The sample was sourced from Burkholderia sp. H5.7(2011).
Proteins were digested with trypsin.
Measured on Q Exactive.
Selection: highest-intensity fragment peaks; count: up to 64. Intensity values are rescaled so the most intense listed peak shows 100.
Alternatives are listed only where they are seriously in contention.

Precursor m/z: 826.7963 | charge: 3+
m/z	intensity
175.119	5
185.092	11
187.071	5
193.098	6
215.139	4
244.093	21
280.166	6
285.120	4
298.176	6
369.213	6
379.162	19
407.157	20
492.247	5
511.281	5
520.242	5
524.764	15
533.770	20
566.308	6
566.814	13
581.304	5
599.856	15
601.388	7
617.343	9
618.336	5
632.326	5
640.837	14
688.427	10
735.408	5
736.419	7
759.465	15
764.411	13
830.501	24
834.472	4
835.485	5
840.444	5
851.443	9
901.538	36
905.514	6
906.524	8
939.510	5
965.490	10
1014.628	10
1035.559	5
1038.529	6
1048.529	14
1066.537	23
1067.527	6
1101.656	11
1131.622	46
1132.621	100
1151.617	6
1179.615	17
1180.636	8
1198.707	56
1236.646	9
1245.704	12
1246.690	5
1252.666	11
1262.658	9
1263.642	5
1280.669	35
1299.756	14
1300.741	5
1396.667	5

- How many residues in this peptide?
  Number of residues: 23.

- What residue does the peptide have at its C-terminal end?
  It is glutamate (E).

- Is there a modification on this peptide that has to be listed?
  No modifications to list.

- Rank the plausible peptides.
  SRPYLFSNTLTPSIAAASLKVLE
Est. probability: 99%
Not ruled out: none

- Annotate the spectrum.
  y12 = 1198.707, y9 = 901.538, b11 = 1280.669, y8 = 830.501, b9 = 1066.537, b9++ = 533.770, b10 = 1179.615, y12++ = 599.856, y7 = 759.465, b9-H2O++ = 524.764, y13 = 1299.756, b11++ = 640.837, b9-H2O = 1048.529, b6 = 764.411, PS internal = 185.092, a11 = 1252.666, y11 = 1101.656, b8 = 965.490, y6 = 688.427, y10 = 1014.628, b5 = 617.343, b7 = 851.443, b11-H2O = 1262.658, a6 = 736.419, y5 = 601.388, PSI-H2O internal = 280.166, PSIA internal = 369.213, PSI internal = 298.176, b11-NH3 = 1263.642, b10-H2O++ = 581.304, b11-NH3++ = 632.326, TL internal = 215.139

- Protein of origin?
  2-amino-3-ketobutyrate coenzyme A ligase (kbl_2, A0AAE8T7D7, Burkholderia cepacia), residues 268 to 290 (shared; other genes: 2).